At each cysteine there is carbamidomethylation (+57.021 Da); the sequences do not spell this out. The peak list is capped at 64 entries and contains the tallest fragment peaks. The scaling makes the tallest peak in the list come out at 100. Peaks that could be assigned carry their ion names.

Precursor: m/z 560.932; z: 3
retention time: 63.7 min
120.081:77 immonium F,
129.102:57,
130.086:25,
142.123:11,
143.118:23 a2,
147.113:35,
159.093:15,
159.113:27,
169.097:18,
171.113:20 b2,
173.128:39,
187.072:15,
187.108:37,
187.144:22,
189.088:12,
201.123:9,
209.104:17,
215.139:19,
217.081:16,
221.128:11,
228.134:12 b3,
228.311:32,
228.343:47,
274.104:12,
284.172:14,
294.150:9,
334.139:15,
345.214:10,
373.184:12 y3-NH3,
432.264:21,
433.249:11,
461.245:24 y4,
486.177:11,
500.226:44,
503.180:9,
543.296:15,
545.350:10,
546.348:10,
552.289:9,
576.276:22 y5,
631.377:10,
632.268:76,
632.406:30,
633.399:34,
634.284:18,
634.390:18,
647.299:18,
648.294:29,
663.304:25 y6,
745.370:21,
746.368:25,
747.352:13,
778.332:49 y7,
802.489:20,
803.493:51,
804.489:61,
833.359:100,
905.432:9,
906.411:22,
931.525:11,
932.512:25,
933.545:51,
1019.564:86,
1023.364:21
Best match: VAGLGEFTQDSDANTR
Confidence: high
Modified residues: none
Formula: C69H109N21O28
Monoisotopic mass: 1679.7751 Da
Cleavages seen: 6 of 15
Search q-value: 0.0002
Precursor neutral mass: 1679.774 Da
Order taken from the database: V1-A2, L4-Q9, A13-R16

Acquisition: The sample is from Kingella kingae PYKK081. Proteomic identification of proteins in purified type IV pili from wild-type Kingella kingae strain KK03, used to find the minor pilins that make up the pilus. A single pilus preparation was analysed; the rest of the study used genetics, adherence, motility and transformation assays. Peptides were produced with trypsin as the protease. Measured on Orbitrap Exploris 480.